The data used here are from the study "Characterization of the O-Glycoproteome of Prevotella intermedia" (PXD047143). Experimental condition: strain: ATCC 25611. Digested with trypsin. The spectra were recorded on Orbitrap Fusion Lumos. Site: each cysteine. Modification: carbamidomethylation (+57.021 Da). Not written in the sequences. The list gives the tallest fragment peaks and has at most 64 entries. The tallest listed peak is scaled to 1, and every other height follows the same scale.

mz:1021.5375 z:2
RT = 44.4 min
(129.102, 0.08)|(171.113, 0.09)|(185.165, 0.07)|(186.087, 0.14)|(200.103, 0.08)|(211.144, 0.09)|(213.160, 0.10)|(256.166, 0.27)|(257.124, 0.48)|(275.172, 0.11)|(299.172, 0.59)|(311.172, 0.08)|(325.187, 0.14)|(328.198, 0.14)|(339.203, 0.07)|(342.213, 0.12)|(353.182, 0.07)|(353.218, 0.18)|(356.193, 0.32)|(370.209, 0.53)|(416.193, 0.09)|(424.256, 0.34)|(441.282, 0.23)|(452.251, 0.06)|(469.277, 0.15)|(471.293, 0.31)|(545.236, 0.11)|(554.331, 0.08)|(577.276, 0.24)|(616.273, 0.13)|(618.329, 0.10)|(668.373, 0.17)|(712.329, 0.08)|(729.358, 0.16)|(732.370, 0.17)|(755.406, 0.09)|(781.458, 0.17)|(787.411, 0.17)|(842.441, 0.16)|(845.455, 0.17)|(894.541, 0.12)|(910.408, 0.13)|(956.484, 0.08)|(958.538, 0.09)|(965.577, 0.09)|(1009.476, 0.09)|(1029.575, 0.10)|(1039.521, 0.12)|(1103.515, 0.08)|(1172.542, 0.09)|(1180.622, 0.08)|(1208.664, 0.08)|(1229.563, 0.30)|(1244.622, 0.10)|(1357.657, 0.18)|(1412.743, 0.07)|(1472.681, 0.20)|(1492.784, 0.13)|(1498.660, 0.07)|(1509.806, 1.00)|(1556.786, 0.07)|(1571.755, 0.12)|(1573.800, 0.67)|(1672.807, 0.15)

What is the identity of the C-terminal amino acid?
K (lysine).

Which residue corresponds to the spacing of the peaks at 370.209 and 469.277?
The spacing of 99.068 matches valine (V), whose residue mass is 99.068.

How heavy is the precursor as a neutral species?
2041.060 Da, which is the difference m/z − 1.00728 multiplied by 2.

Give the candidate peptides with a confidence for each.
IGQAVPGFNEALLNM[+15.9949]PVGAK
Probability correct: 0.99

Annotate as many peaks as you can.
y15-CH4SO	1509.806
y15	1573.800
b3	299.172
b4	370.209
int GQA	257.124
int GQAV	356.193
y5	471.293
a5	441.282
y8-CH4SO	781.458
y7	732.370
y15++	787.411
y7-CH4SO	668.373
y8	845.455
b5	469.277
int AVPG	325.187
int PGFNEA	616.273
y9-CH4SO	894.541
a4	342.213
int PGFNE	545.236
y3	275.172
y10	1029.575
y6	618.329
y10-CH4SO	965.577
b2	171.113
int PGFN	416.193
y9	958.538
y15-CH4SO++	755.406
y6-CH4SO	554.331
y19-NH3++	956.484
y1-H2O	129.102
y12-CH4SO	1208.664
b4-NH3	353.182
y15-NH3	1556.786
b5-NH3	452.251

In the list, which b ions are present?
b2, b3, b4 and b5.

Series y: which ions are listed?
y3, y5, y6, y7, y8, y9, y10 and y15.